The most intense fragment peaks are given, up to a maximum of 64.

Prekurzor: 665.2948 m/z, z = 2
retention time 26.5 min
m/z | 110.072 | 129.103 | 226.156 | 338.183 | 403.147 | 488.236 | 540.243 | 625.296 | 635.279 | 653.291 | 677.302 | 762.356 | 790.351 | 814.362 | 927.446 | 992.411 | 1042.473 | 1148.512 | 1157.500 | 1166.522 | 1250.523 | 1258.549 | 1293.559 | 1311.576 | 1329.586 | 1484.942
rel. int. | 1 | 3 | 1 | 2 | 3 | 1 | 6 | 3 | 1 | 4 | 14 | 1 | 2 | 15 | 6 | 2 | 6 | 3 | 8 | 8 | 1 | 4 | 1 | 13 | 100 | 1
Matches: {"ATDDLHHSDRY": "secure"}
Elemental formula: C55H80N18O21; Calculated monoisotopic mass: 1328.5745 Da; Precursor error: +0.4 ppm; Share of listed intensity explained: 86%; Cleavages seen: 9 of 10; Protein: E3 ubiquitin-protein ligase RNF220 (RNF220, Q5VTB9); Protein positions: 291-301; Order not shown by the fragments: S8-D9
Fragment assignments: 338.183 y2; 540.243 y4; 677.302 y5; 814.362 y6; 927.446 y7; 1042.473 y8; 1157.500 y9; 1258.549 y10; 403.147 b4; 653.291 b6; 790.351 b7; 992.411 b9; 1148.512 b10; 635.279 b6-H2O; 625.296 a6; 762.356 a7; 1329.586 parent; 110.072 imm. H

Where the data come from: Sample organism: Homo sapiens. The sample: strain: HCT116; material: colon cancer cells. The peptides went into the measurement without being digested by a protease. The experiment used Orbitrap Fusion Lumos as its mass spectrometer.